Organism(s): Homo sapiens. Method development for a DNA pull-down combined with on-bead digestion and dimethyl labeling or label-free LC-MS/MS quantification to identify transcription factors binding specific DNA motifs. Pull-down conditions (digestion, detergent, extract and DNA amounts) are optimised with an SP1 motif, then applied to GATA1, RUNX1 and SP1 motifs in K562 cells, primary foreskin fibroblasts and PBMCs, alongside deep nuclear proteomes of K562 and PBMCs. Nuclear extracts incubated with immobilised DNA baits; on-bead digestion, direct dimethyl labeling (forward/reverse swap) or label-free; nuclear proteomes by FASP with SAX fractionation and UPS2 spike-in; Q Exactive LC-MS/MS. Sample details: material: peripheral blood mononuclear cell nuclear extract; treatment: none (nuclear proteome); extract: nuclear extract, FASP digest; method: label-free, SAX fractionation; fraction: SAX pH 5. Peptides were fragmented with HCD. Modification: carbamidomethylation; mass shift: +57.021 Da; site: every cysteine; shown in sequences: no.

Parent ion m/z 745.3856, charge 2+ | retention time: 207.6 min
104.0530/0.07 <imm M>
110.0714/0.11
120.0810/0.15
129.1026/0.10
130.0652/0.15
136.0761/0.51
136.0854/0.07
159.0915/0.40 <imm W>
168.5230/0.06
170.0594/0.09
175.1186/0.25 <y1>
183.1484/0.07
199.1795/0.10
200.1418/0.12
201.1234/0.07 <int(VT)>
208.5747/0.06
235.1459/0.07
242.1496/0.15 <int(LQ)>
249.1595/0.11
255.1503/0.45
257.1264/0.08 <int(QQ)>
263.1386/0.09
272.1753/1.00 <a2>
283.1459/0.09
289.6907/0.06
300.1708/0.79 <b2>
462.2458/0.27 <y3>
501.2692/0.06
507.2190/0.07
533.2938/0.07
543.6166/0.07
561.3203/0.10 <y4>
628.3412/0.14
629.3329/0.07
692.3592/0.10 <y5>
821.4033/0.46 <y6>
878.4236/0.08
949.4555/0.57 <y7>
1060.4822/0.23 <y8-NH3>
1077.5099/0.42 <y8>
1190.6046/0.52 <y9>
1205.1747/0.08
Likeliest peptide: WLLQQEMVTWR
How sure: very strong
Other contenders: n/a
Formula: C69H104N18O17S; Monoisotopic mass: 1488.7548 Da; Mass error: +1.3 ppm; Share of listed intensity explained: 64%; Protein: Nuclear pore complex protein Nup107 (NUP107, P57740); Residues: 210-220; Measured neutral mass: 1488.757 Da